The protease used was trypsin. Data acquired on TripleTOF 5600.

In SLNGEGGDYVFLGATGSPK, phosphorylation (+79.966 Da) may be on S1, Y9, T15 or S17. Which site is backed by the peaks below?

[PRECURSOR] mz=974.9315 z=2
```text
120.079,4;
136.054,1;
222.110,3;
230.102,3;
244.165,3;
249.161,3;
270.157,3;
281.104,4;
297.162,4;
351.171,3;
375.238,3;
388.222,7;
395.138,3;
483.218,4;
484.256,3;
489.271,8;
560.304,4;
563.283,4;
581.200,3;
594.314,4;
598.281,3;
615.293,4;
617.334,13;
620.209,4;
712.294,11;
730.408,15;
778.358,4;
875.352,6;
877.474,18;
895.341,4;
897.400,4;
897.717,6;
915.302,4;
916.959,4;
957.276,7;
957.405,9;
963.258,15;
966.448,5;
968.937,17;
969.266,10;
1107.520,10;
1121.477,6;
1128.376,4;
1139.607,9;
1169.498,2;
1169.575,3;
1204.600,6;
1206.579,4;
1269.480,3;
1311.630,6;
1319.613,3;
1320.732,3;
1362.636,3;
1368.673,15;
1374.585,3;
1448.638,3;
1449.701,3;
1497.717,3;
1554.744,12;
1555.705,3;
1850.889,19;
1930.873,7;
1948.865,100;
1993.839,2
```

The site is S1, that is, S[+79.9663]LNGEGGDYVFLGATGSPK. y11 at 1139.607, y14 at 1368.673 and y16 at 1554.744 can be explained by S1 but not by Y9. Localization to S1 is in line with y8 at 730.408, y9 at 877.474 and y14 at 1368.673; localization to T15 is not. S1 accounts for y8 at 730.408, y9 at 877.474 and y14 at 1368.673, which S17 cannot do.

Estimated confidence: highly likely
Labelled peaks:
- imm F, 120.079
- y2, 244.165
- y4, 388.222
- b3, 395.138
- b5-H3PO4, 483.218
- y5, 489.271
- y6, 560.304
- b5, 581.200
- y7, 617.334
- b6-H2O, 620.209
- b8-H3PO4, 712.294
- y8, 730.408
- b9-H3PO4, 875.352
- y9, 877.474
- b11-H3PO4, 1121.477
- y11, 1139.607
- b14-H3PO4, 1362.636
- y14, 1368.673
- y15, 1497.717
- y16, 1554.744
- precursor, 1948.865